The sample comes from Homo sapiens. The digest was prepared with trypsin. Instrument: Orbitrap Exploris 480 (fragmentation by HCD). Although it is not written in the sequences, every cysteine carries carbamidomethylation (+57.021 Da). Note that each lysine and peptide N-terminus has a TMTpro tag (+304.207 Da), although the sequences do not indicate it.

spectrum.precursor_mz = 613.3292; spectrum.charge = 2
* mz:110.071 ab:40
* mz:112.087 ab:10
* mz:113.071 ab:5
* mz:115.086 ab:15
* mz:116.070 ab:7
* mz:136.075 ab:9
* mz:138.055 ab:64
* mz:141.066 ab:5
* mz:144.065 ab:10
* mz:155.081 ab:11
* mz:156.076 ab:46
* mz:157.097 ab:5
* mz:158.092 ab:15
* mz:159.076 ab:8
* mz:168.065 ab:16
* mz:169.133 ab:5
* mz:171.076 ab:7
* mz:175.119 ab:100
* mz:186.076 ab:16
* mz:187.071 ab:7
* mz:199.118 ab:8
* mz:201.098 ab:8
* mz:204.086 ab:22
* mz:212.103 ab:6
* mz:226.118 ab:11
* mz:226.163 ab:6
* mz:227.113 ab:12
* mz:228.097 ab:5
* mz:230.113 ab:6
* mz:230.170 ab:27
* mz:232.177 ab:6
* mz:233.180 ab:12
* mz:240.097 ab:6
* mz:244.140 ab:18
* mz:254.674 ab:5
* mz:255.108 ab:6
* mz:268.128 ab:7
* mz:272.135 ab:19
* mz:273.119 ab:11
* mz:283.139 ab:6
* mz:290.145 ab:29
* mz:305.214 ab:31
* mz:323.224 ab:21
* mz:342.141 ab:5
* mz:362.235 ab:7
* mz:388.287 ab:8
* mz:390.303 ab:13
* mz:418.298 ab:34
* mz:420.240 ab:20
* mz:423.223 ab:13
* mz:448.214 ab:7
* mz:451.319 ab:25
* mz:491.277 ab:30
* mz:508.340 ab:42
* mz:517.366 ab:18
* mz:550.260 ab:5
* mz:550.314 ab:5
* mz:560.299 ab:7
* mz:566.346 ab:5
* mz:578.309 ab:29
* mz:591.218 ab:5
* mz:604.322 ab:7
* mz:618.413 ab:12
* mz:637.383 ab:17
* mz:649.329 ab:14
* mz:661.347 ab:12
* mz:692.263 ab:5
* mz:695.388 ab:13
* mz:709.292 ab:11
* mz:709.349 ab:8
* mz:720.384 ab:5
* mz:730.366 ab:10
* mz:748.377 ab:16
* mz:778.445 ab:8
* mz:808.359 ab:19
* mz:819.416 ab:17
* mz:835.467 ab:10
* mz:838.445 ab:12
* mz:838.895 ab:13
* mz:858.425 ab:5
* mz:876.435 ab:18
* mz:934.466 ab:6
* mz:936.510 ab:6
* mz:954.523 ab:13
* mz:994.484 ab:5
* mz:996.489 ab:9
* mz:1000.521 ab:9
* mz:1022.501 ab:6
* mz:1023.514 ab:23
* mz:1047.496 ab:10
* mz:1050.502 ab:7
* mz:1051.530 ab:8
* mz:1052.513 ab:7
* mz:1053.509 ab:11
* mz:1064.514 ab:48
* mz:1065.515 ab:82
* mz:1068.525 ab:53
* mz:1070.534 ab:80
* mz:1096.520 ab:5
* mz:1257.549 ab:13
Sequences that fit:
  IVTCGTDR: 99%
Precursor mass error: -1.5 ppm
Matched intensity: 24%
Cleavages seen: 7 of 7
Taxon: Homo sapiens
Precursor neutral mass: 1224.644 Da
Annotated peaks:
112.09: Imm-R-NH3
158.09: y(1)-NH3
175.12: y(1)
272.14: y(2)-H2O
273.12: y(2)-NH3
290.15: y(2)
305.21: cleaved tag
390.30: a(1)
418.30: b(1)
448.21: y(4)
517.37: b(2)
591.22: y(5)-NH3
604.32: parent-H2O(2+)
618.41: b(3)
692.26: y(6)-NH3
709.29: y(6)
778.45: b(4)
808.36: y(7)
835.47: b(5)
936.51: b(6)
1051.53: b(7)